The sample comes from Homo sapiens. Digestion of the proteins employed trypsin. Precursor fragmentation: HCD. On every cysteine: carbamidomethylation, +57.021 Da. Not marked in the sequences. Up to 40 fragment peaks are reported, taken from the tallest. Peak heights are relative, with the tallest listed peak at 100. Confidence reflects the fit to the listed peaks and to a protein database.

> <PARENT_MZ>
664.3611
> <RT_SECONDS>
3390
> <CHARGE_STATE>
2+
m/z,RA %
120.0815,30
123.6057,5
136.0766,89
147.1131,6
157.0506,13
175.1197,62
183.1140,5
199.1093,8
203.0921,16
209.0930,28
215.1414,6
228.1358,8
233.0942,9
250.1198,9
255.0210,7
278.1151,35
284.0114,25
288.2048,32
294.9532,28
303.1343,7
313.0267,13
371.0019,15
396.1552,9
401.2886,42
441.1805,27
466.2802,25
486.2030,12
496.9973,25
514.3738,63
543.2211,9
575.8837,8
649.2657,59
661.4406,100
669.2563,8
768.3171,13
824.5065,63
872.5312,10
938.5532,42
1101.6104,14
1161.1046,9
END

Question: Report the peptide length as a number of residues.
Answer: 10 residues in total.

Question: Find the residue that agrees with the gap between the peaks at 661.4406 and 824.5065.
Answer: They sit 163.0659 apart, and that matches tyrosine (Y) (residue mass 163.0633).

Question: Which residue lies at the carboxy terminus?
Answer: Residue: arginine (R).

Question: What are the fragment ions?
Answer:
* 175.1197 = y1
* 288.2048 = y2
* 401.2886 = y3
* 514.3738 = y4
* 661.4406 = y5
* 824.5065 = y6
* 938.5532 = y7
* 1101.6104 = y8
* 209.0930 = b2-H2O
* 486.2030 = b4-H2O
* 649.2657 = b5-H2O
* 199.1093 = a2
* 250.1198 = YN-CO internal
* 278.1151 = YN internal
* 441.1805 = YNY internal
* 120.0815 = imm. F
* 136.0766 = imm. Y

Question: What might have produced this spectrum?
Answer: EPYNYFLLLR [confident, 99%]

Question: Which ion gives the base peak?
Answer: The signal at m/z 661.4406 is annotated y5: the last 5 residues (FLLLR), charge 1+.